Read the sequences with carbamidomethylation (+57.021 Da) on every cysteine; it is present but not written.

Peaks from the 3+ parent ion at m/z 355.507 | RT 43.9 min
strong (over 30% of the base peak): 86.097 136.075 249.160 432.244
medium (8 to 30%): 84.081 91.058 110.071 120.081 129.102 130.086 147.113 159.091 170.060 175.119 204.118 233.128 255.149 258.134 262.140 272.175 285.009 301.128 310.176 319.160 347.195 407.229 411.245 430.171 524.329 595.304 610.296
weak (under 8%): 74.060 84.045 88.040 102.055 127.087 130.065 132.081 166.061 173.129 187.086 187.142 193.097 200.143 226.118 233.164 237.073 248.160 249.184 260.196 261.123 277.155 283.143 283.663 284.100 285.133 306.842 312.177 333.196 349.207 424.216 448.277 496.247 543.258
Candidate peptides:
1. YHELDPYK (firm)
Elemental formula: C50H69N11O15 | Calculated mass: 1063.4975 Da | Intensity explained: 45% | Cleavages seen: 6 of 7 | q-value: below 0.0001 | Taxon: Mus musculus | Stretches of unproven order: Y1-H2
Peak assignments:
147.113  y1 +K
74.060  y1++
310.176  y2 +Y
407.229  y3 +P
204.118  y3++
301.128  b2 +YH
430.171  b3 +E
543.258  b4 +L
129.102  y1-H2O
130.086  y1-NH3
84.045  immonium E-H2O
84.081  immonium K-NH3
86.097  immonium L/I
88.040  immonium D
102.055  immonium E
110.071  immonium H
136.075  immonium Y

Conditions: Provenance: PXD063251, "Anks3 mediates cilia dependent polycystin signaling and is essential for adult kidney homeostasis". The sample was sourced from Mus musculus. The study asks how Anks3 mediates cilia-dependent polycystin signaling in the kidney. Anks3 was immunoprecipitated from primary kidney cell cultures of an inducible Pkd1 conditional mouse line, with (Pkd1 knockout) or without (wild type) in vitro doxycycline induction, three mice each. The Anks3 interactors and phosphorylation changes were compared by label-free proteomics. Experimental condition: strain: Pkd1 flox/flox; Pax8rtTA; TetOCre; material: primary kidney cell culture; extract: anti-Anks3 immunoprecipitate, 75 kDa gel band. Digest: trypsin. Source instrument: Q Exactive Plus.